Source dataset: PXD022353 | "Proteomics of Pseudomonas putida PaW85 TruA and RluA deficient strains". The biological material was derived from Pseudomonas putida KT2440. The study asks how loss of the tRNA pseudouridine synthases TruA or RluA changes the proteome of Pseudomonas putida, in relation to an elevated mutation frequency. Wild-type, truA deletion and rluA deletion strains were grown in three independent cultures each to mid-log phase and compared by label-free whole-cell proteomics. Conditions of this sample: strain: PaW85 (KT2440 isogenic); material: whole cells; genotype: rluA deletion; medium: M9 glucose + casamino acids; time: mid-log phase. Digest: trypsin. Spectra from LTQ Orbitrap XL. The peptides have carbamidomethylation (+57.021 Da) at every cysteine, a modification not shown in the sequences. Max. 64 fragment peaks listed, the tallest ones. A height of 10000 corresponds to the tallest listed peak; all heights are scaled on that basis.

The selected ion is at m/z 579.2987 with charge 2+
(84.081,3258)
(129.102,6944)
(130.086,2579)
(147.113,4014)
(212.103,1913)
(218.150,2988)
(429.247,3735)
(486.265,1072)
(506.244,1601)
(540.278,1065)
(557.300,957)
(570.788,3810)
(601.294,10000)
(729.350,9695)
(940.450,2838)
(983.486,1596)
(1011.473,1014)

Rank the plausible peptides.
LRTDDQPNAK
Certainty: 0.99

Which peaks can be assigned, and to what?
84.081 = Imm-K-NH3; 129.102 = y1-H2O; 130.086 = y1-NH3; 147.113 = y1; 212.103 = int. PN; 218.150 = y2; 429.247 = y4; 486.265 = b4; 506.244 = b9²⁺; 540.278 = y5-NH3; 557.300 = y5; 570.788 = precursor-NH3²⁺; 601.294 = b5; 729.350 = b6; 940.450 = b8; 983.486 = a9; 1011.473 = b9

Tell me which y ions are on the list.
y1, y2, y4 and y5.

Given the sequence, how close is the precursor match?
The calculated m/z comes out at 579.2991, for an error of -0.7 ppm.